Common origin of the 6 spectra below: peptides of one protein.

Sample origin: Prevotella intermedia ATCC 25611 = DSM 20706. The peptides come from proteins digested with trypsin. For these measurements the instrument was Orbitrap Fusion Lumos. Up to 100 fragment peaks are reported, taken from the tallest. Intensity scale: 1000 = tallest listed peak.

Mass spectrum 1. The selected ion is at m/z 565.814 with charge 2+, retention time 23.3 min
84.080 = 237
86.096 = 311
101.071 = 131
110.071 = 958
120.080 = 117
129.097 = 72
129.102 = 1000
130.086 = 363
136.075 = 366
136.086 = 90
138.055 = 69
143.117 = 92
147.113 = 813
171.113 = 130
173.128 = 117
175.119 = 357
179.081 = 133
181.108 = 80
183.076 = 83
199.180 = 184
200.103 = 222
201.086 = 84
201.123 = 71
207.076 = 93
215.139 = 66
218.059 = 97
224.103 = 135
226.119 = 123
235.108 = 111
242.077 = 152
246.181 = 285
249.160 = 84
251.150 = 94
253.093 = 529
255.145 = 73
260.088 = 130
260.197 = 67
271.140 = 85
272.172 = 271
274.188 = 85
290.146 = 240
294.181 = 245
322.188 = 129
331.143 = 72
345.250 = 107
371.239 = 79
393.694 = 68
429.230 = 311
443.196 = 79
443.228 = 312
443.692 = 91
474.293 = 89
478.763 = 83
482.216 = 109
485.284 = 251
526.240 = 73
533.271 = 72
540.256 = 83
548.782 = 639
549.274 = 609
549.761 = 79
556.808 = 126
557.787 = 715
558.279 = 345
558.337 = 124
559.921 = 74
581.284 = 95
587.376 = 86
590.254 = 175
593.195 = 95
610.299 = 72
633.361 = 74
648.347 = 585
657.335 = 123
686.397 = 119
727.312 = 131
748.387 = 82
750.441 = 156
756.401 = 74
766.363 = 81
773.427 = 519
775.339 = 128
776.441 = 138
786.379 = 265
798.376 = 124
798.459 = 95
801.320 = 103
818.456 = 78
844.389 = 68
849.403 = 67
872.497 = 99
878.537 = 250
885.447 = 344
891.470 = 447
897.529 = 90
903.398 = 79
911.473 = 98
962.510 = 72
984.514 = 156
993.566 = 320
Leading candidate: HDKYIEVVK
Conf.: 99%
Fragment assignments:
* 129.102 = y1-H2O
* 110.071 = immonium H
* 147.113 = y1
* 253.093 = b2
* 136.075 = immonium Y
* 130.086 = y1-NH3
* 885.447 = b7
* 993.566 = y8
* 443.228 = b7²⁺
* 86.096 = immonium L/I
* 246.181 = y2
* 786.379 = b6
* 878.537 = y7
* 84.080 = immonium K-NH3
* 750.441 = y6
* 984.514 = b8
* 556.808 = precursor-H2O²⁺
* 657.335 = b5
* 345.250 = y3
* 474.293 = y4
* 587.376 = y5
* 526.240 = b4-H2O
* 393.694 = b6²⁺

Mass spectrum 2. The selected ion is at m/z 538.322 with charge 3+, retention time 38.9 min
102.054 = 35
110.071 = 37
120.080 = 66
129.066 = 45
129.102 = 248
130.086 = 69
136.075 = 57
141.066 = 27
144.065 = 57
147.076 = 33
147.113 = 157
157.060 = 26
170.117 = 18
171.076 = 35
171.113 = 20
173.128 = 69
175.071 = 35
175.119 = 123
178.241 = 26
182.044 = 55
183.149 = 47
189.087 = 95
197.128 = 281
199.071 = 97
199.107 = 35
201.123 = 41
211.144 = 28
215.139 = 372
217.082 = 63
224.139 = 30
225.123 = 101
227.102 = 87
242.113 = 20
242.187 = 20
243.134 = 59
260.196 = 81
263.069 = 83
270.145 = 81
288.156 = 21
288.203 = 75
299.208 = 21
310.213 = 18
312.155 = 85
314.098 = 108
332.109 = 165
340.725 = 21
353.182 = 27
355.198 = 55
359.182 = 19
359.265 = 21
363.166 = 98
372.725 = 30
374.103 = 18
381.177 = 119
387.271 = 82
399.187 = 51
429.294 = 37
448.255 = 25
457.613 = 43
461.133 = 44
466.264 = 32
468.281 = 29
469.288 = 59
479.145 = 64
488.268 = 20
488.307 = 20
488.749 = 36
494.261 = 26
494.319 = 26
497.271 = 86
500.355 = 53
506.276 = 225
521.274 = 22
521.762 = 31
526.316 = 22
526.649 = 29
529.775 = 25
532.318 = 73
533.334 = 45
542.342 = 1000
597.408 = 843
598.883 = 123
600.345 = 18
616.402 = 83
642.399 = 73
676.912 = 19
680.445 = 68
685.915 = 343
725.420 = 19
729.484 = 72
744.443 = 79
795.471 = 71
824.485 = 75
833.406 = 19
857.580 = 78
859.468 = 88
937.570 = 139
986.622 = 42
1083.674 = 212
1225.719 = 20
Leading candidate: ELSSIPEKIKEVLK
Conf.: 99%
Fragment assignments:
* 542.342 = y9²⁺
* 215.139 = a2
* 685.915 = y12²⁺
* 129.102 = y1-H2O
* 1083.674 = y9
* 147.113 = y1
* 598.883 = y10²⁺
* 225.123 = b2-H2O
* 312.155 = b3-H2O
* 616.402 = y5
* 260.196 = y2
* 270.145 = internal LSS-H2O
* 857.580 = y7
* 532.318 = precursor-H2O³⁺
* 642.399 = y11²⁺
* 729.484 = y6
* 130.086 = y1-NH3
* 243.134 = b2
* 355.198 = internal PEK
* 399.187 = b4-H2O
* 533.334 = y9-H2O²⁺
* 457.613 = y12³⁺
* 986.622 = y8
* 429.294 = y7²⁺
* 102.054 = a1
* 468.281 = internal IPEK
* 288.156 = internal LSS
* 359.265 = y3
* 242.187 = y2-H2O
* 488.307 = y4
* 676.912 = y12-H2O²⁺
* 725.420 = internal PEKIKE

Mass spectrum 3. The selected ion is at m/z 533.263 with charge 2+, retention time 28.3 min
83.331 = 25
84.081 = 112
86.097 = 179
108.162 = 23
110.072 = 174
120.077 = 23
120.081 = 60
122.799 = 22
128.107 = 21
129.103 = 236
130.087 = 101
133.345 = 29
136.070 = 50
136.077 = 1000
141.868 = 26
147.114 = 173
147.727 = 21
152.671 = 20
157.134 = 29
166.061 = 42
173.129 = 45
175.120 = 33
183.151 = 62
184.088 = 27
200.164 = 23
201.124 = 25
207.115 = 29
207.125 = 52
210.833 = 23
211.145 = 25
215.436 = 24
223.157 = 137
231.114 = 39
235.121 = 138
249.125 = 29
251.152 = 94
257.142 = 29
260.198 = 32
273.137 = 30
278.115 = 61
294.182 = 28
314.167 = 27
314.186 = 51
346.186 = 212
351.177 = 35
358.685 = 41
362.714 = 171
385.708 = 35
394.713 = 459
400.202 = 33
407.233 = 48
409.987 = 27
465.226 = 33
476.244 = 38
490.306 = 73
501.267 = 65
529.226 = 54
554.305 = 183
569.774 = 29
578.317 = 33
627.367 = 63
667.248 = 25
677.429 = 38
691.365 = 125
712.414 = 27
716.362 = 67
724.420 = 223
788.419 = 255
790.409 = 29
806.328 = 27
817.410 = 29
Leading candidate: GGYPHFM[+15.9949]LK
Conf.: 99%
Fragment assignments:
* 136.077 = immonium Y
* 394.713 = y6²⁺
* 788.419 = y6
* 129.103 = y1-H2O
* 724.420 = y6-CH4SO
* 346.186 = y5²⁺
* 554.305 = y4
* 86.097 = immonium L/I
* 110.072 = immonium H
* 147.114 = y1
* 362.714 = y6-CH4SO²⁺
* 235.121 = internal PH
* 691.365 = y5
* 84.081 = immonium K-NH3
* 130.087 = y1-NH3
* 490.306 = y4-CH4SO
* 501.267 = precursor-CH4SO²⁺
* 627.367 = y5-CH4SO
* 278.115 = b3
* 120.081 = immonium F
* 529.226 = internal PHFM[+15.9949]
* 207.125 = internal PH-CO
* 314.186 = y5-CH4SO²⁺
* 407.233 = y3
* 476.244 = y7²⁺
* 260.198 = y2
* 806.328 = b7

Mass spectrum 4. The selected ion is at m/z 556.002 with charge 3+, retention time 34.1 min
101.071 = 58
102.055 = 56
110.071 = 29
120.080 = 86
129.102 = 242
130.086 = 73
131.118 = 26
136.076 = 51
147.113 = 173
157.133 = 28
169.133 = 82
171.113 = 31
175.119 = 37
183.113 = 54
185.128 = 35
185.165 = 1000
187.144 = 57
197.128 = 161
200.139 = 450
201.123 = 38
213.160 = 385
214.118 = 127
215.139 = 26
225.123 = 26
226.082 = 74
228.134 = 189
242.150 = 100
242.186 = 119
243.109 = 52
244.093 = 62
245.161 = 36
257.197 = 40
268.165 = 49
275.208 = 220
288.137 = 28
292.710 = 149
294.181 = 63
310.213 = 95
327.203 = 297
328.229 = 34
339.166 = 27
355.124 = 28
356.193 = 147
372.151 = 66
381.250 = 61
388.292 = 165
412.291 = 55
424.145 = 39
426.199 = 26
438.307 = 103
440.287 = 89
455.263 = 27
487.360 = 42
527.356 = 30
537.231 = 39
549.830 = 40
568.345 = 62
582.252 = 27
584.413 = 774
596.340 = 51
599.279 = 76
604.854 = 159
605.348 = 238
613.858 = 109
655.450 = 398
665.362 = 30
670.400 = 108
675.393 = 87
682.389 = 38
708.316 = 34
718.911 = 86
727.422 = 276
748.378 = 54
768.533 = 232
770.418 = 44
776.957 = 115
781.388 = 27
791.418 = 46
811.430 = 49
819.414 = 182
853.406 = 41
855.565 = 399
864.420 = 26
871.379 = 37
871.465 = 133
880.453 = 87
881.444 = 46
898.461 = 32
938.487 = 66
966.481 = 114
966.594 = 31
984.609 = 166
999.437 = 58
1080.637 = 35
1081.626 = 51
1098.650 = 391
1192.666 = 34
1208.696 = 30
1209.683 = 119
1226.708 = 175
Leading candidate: IVNIQNESLAPVIKK
Conf.: 99%
Fragment assignments:
* 185.165 = a2
* 584.413 = y5
* 200.139 = internal NI-CO
* 855.565 = y8
* 655.450 = y6
* 1098.650 = y10
* 213.160 = b2
* 327.203 = b3
* 727.422 = y13²⁺
* 129.102 = y1-H2O
* 605.348 = y11-NH3²⁺
* 768.533 = y7
* 275.208 = y2
* 228.134 = internal NI
* 1226.708 = y11
* 147.113 = y1
* 984.609 = y9
* 388.292 = y3
* 197.128 = internal PV
* 604.854 = y11-H2O²⁺
* 292.710 = y5²⁺
* 356.193 = internal NIQ
* 214.118 = internal VN
* 1209.683 = y11-NH3
* 242.186 = internal IK
* 776.957 = y14²⁺
* 613.858 = y11²⁺
* 670.400 = y12²⁺
* 438.307 = internal PVIK
* 242.150 = internal IQ
* 310.213 = internal PVI
* 440.287 = b4
* 880.453 = b8-H2O
* 718.911 = y13-NH3²⁺
* 169.133 = internal PV-CO
* 226.082 = internal NE-H2O
* 130.086 = y1-NH3
* 372.151 = internal QNE
* 568.345 = b5
* 244.093 = internal NE
* 381.250 = internal LAPV
* 101.071 = immonium Q
* 102.055 = immonium E
* 412.291 = a4
* 183.113 = internal SL-H2O
* 243.109 = internal QN
* 1081.626 = y10-NH3
* 811.430 = b7
* 268.165 = internal APV
* 881.444 = b8-NH3
* 487.360 = y4
* 257.197 = y2-H2O
* 549.830 = y10²⁺
* 201.123 = internal SL
* 682.389 = b6
* 185.128 = internal LA
* 1080.637 = y10-H2O
* 328.229 = y6²⁺
* 898.461 = b8
* 966.594 = y9-H2O
* 665.362 = b6-NH3
* 1208.696 = y11-H2O
* 157.133 = internal LA-CO
* 455.263 = internal VNIQ

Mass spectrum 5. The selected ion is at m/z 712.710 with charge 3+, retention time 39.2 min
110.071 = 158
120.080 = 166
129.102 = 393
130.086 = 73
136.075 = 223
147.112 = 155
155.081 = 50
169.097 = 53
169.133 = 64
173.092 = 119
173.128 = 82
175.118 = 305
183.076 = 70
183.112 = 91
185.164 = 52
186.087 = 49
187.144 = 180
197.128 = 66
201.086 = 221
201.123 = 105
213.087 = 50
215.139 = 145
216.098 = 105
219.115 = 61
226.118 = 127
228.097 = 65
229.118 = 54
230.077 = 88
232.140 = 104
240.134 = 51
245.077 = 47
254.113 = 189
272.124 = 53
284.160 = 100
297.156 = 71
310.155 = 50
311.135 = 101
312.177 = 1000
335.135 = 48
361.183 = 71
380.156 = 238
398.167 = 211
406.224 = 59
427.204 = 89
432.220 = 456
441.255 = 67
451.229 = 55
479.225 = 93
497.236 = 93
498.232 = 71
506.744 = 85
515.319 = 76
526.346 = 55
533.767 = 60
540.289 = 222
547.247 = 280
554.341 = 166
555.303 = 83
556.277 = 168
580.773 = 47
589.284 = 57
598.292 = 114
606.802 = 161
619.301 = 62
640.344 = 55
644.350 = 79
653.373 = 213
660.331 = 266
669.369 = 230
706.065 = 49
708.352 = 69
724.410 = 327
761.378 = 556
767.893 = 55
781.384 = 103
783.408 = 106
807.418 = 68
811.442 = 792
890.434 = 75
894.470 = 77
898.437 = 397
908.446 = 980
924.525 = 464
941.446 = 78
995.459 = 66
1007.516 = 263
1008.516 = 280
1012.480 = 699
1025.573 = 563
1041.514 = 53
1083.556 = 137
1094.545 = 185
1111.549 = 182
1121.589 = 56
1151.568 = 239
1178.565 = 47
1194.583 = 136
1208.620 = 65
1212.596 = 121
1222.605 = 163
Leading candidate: GRINIDNDNVTLSAIIDHR
Conf.: 99%
Fragment assignments:
* 312.177 = y2
* 811.442 = y7
* 1012.480 = b9
* 1025.573 = y9
* 924.525 = y8
* 898.437 = b8
* 724.410 = y6
* 175.118 = y1
* 669.369 = b6
* 540.289 = y4
* 653.373 = y5
* 1111.549 = b10
* 187.144 = internal TL-CO
* 556.277 = b10²⁺
* 554.341 = b5
* 606.802 = b11²⁺
* 110.071 = immonium H
* 215.139 = internal TL
* 1083.556 = a10
* 1194.583 = b11-H2O
* 1212.596 = b11
* 598.292 = b11-NH3²⁺
* 783.408 = b7
* 201.123 = internal VT
* 183.112 = internal VT-H2O
* 427.204 = y3
* 230.077 = internal DN
* 506.744 = b9²⁺
* 173.128 = internal VT-CO
* 498.232 = b9-NH3²⁺
* 441.255 = b4
* 995.459 = b9-NH3
* 197.128 = internal TL-H2O
* 406.224 = y7²⁺
* 526.346 = a5
* 229.118 = internal ID
Probable co-eluting peptide: EAAGSVFTLDAEGR, 2+, precursor 711.85. Ions: b2 201.086, y2 232.140, b3 272.124, y3 361.183, y4 432.220, y5 547.247, y6 660.331, y7 761.378, y8 908.446, y9 1007.516, y10 1094.545, y11 1151.568, y12 1222.605

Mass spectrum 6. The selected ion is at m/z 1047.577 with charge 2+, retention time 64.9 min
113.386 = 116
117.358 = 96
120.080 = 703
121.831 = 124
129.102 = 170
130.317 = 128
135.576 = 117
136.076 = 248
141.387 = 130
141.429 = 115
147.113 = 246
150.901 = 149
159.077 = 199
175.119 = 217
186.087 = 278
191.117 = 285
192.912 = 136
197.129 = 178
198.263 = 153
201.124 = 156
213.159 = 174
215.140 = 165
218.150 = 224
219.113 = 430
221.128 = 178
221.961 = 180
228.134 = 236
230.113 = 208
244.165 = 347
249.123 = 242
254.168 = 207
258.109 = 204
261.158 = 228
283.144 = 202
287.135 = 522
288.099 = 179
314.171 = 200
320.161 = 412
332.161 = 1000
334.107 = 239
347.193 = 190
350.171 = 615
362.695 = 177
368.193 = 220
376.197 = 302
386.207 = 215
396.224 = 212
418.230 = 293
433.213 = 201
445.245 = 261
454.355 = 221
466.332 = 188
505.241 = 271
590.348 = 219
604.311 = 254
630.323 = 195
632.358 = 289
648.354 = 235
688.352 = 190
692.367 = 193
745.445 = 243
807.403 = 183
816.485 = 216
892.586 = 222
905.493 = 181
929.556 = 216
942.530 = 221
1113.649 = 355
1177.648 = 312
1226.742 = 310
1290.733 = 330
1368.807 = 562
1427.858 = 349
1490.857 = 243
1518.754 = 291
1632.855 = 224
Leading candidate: AFTGQVTVLTM[+15.9949]LALTLAEAK
Conf.: 99%
Fragment assignments:
* 332.161 = internal M[+15.9949]LA
* 120.080 = immonium F
* 287.135 = internal TGQ
* 219.113 = b2
* 320.161 = b3
* 1113.649 = y11-CH4SO
* 1290.733 = y12
* 1177.648 = y11
* 1226.742 = y12-CH4SO
* 418.230 = y4
* 632.358 = y6
* 191.117 = a2
* 505.241 = b5
* 445.245 = internal M[+15.9949]LAL
* 604.311 = b6
* 147.113 = y1
* 745.445 = y7
* 1490.857 = y14
* 218.150 = y2
* 816.485 = y8
* 386.207 = internal TGQV
* 433.213 = internal TM[+15.9949]LA
* 314.171 = internal LAE
* 347.193 = y3
* 129.102 = y1-H2O
* 201.124 = y2-NH3

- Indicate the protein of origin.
  Glutamine--fructose-6-phosphate aminotransferase [isomerizing] (glmS, A0A1P8JKJ2).

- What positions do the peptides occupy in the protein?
  IVNIQNESLAPVIKK (227-241), GGYPHFMLK (252-260), GRINIDNDNVTLSAIIDHR (275-293), AFTGQVTVLTMLALTLAEAK (410-429), HDKYIEVVK (434-442), ELSSIPEKIKEVLK (443-456).

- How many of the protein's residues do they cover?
  14% coverage, from 86 of 615 residues.